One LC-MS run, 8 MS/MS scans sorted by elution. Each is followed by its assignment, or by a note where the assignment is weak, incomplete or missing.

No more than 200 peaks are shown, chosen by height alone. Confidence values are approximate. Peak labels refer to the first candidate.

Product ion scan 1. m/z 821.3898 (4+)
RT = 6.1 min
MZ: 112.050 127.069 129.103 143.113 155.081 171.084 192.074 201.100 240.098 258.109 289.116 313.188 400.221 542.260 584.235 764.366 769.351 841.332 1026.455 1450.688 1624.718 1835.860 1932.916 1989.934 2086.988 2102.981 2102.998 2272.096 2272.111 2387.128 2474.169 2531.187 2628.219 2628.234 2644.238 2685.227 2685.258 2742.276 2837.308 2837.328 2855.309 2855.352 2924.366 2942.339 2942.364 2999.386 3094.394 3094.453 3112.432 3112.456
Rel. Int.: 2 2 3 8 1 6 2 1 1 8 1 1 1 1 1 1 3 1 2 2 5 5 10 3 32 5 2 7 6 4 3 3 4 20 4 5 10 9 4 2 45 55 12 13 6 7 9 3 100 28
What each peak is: 1835.860 (y19+), 1932.916 (y20+), 1989.934 (y21+), 2086.988 (y22+), 2272.111 (y24+), 2387.128 (y25+), 2474.169 (y26+), 2531.187 (y27+), 2628.234 (y28+), 2685.258 (y29+), 2742.276 (y30+), 2855.352 (y31+), 2942.364 (y32+), 2999.386 (y33+), 3112.432 (y34+), 2837.328 (y31-H2O+), 2924.366 (y32-H2O+), 3094.394 (y34-H2O+), 155.081 (int GP), 240.098 (int P(+15.99)GS-H2O), 258.109 (int P(+15.99)GS), 542.260 (int PGSDGK)
Sequence: GIP(+15.99)GSP(+15.99)GGPGSDGKPGPP(+15.99)GSQGETGRP(+15.99)GPP(+15.99)GSPGPR
ID confidence: doubtful
Other candidates: GIP(+15.99)GSP(+15.99)GGPGSDGKPGPP(+15.99)GSQGETGRP(+15.99)GPPGSP(+15.99)GPR - doubtful

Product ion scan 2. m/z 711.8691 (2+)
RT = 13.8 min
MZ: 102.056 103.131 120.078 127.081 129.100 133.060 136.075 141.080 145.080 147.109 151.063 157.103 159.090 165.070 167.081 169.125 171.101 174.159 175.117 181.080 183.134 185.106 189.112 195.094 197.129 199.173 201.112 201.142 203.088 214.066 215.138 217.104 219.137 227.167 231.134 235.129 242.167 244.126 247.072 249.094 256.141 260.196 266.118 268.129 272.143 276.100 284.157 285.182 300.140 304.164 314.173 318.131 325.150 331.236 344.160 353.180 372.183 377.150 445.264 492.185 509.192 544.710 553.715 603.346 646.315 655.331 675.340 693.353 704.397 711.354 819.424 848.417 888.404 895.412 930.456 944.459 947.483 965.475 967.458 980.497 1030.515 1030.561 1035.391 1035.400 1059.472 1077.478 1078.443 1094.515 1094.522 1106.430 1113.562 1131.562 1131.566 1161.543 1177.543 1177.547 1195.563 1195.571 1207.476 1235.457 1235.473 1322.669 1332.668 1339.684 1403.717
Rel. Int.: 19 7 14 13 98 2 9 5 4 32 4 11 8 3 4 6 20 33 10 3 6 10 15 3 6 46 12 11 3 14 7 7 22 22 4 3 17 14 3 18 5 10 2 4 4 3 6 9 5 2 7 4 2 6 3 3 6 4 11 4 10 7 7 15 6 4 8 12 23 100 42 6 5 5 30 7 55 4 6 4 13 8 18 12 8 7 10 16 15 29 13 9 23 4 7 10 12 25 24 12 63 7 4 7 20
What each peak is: 260.196 (y2+), 331.236 (y3+), 603.346 (y6+), 704.397 (y7+), 819.424 (y8+), 947.483 (y9+), 1094.515 (y10+), 1195.563 (y11+), 930.456 (y9-NH3+), 1030.515 (y10-CH4SO+), 1077.478 (y10-NH3+), 1131.566 (y11-CH4SO+), 1177.547 (y11-H2O+), 646.315 (y12-NH3++), 888.404 (b8-H2O+)
Sequence: LLTM(+15.99)QDTSANALK selected as M+1
ID confidence: confident
Other candidates: none
Matched intensity: 20%

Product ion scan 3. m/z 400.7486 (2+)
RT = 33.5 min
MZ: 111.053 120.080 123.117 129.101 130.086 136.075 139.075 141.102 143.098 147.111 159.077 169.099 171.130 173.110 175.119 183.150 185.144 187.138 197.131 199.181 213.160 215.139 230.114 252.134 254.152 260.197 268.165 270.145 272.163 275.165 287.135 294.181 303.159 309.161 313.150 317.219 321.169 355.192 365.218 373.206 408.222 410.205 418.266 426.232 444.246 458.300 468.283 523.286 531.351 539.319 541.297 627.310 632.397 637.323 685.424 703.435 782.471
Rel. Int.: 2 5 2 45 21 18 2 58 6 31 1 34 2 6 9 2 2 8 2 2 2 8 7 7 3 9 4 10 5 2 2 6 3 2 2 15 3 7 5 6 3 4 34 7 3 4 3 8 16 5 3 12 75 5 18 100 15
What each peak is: 147.111 (y1+), 260.197 (y2+), 317.219 (y3+), 418.266 (y4+), 531.351 (y5+), 632.397 (y6+), 703.435 (y7+), 169.099 (b2+), 270.145 (b3+), 541.297 (b6+), 129.101 (y1-H2O+), 130.086 (y1-NH3+), 685.424 (y7-H2O+), 252.134 (b3-H2O+), 365.218 (b4-H2O+), 523.286 (b6-H2O+), 141.102 (a2+), 159.077 (int TG), 197.131 (int TI-H2O), 215.139 (int TI), 254.152 (int ITG-H2O), 272.163 (int ITG), 373.206 (int TITG)
Sequence: PATITGLK
ID confidence: confident
Other candidates: none
Matched intensity: 76%

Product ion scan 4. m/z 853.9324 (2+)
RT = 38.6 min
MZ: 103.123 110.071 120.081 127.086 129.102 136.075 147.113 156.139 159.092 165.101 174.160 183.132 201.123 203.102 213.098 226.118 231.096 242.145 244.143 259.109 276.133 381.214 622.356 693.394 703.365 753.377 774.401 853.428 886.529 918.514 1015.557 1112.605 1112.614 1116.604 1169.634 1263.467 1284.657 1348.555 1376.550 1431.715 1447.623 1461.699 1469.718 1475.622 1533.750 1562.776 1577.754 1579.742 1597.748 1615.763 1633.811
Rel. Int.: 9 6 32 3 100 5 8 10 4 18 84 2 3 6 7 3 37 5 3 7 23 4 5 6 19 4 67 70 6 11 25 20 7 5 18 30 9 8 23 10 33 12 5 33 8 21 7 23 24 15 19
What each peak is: 147.113 (y1+), 381.214 (y3+), 622.356 (y6+), 693.394 (y7+), 918.514 (y9+), 1015.557 (y10+), 1112.614 (y11+), 1169.634 (y12+), 1284.657 (y13+), 1431.715 (y14+), 276.133 (b2+), 129.102 (y1-H2O+), 201.123 (y2-NH3+), 259.109 (b2-NH3+), 120.081 (imm(F)), 136.075 (imm(Y))
Sequence: FQFDGPPPQAGAIYAK
ID confidence: confident
Other candidates: none
Matched intensity: 30%

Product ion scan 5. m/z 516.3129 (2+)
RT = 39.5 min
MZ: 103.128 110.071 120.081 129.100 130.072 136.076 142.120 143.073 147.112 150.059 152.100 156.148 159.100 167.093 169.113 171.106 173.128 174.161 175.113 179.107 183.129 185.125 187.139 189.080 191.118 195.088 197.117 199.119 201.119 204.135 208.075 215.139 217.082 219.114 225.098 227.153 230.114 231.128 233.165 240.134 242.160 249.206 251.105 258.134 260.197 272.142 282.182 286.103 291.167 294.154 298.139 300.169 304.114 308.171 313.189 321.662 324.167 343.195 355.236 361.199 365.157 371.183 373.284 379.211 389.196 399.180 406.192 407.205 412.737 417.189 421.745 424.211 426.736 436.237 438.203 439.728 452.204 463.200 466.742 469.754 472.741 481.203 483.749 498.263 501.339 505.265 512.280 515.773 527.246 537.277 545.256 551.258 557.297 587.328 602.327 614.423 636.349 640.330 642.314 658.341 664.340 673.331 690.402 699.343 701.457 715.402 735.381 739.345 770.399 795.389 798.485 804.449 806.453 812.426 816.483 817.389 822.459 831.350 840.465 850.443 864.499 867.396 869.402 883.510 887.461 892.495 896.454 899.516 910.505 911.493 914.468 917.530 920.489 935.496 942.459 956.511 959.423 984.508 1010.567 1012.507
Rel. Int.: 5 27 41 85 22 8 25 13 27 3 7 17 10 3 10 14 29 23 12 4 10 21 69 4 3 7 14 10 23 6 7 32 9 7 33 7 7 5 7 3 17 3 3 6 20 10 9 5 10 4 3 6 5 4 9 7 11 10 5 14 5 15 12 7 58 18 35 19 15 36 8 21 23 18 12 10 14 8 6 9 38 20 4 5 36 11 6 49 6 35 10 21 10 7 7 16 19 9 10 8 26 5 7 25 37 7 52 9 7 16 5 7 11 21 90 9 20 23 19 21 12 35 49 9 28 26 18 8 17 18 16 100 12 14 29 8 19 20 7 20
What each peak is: 147.112 (y1+), 260.197 (y2+), 373.284 (y3+), 701.457 (y6+), 816.483 (y7+), 917.530 (y8+), 215.139 (b2+), 658.341 (b6+), 899.516 (y8-H2O+), 640.330 (b6-H2O+)
Sequence: LTDEAKILK selected as M+1
ID confidence: confident
Other candidates: none
Matched intensity: 14%

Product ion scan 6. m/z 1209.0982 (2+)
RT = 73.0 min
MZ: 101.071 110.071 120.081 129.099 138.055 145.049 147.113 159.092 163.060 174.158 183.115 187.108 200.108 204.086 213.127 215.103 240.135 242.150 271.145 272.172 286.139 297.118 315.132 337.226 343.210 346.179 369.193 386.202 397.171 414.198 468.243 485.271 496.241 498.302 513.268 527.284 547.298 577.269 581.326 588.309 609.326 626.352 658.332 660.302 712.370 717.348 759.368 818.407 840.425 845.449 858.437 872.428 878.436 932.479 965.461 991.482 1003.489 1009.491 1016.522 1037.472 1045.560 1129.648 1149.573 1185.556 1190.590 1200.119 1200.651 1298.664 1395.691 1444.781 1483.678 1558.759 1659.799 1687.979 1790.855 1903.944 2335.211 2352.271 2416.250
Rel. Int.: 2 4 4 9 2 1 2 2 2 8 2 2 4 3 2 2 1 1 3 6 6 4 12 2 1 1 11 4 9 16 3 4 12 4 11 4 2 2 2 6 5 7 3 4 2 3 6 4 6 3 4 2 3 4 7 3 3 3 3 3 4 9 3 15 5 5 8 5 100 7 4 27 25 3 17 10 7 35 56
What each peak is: 272.172 (y2+), 588.309 (y5+), 717.348 (y6+), 818.407 (y7+), 965.461 (y8+), 1185.556 (y10+), 1395.691 (y12+), 1558.759 (y13+), 1659.799 (y14+), 1790.855 (y15+), 1903.944 (y16+), 315.132 (b3+), 414.198 (b4+), 513.268 (b5+), 626.352 (b6+), 858.437 (b8+), 297.118 (b3-H2O+), 397.171 (b4-NH3+), 496.241 (b5-NH3+), 609.326 (b6-NH3+), 840.425 (b8-H2O+), 1003.489 (b9-H2O+), 101.071 (a1+), 386.202 (a4+), 485.271 (a5+), 187.108 (int DV-CO), 215.103 (int DV), 286.139 (int ADV), 346.179 (int LMT), 120.081 (imm(F))
Sequence: QADVVLMTYPLGYFTETSQPR selected as M+1
ID confidence: confident
Other candidates: none
Matched intensity: 55%

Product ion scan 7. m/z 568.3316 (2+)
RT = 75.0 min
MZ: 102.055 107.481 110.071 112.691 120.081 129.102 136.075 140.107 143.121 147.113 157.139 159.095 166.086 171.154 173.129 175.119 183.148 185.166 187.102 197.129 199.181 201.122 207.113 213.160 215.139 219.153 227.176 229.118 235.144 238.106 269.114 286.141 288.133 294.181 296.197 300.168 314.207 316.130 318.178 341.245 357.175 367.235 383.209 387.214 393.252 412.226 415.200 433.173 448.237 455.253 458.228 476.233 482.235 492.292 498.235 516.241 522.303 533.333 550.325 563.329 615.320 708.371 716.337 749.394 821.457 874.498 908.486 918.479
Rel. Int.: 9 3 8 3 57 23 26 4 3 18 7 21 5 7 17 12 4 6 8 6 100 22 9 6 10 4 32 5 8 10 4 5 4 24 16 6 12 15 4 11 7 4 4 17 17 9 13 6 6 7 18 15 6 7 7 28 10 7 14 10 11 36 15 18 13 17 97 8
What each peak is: 147.113 (y1+), 294.181 (y2+), 393.252 (y3+), 708.371 (y5+), 821.457 (y6+), 908.486 (y7+), 227.176 (b2+), 314.207 (b3+), 129.102 (y1-H2O+), 296.197 (b3-H2O+), 199.181 (a2+), 173.129 (int LS-CO), 201.122 (int LS), 229.118 (int EV), 288.133 (int WE-CO), 316.130 (int WE), 415.200 (int WEV), 516.241 (int SLWE), 102.055 (imm(E)), 120.081 (imm(F))
Sequence: LLSLWEVFK selected as M+1
ID confidence: confident
Other candidates: none
Matched intensity: 57%

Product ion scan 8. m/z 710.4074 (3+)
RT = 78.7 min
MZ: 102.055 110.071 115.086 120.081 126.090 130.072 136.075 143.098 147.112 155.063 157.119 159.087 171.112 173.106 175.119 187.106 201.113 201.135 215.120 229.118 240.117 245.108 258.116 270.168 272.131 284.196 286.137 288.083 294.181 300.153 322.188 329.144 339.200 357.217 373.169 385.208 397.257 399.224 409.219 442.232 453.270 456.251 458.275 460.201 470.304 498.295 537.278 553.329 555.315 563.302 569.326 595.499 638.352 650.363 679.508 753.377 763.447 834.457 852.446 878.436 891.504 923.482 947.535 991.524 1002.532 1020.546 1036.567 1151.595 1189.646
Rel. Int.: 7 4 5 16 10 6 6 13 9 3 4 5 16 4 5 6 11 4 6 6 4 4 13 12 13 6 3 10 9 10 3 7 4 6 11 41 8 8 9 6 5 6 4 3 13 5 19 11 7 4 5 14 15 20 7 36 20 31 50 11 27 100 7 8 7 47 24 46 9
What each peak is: 175.119 (y1+), 322.188 (y2+), 229.118 (b2+), 300.153 (b3+), 456.251 (b4+), 555.315 (b5+), 399.224 (b7++), 569.326 (b11++), 120.081 (imm(F))
Sequence: LDARVQNVALGIKIAQDFR selected as M+2
ID confidence: doubtful
Other candidates: none

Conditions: The protease here was trypsin.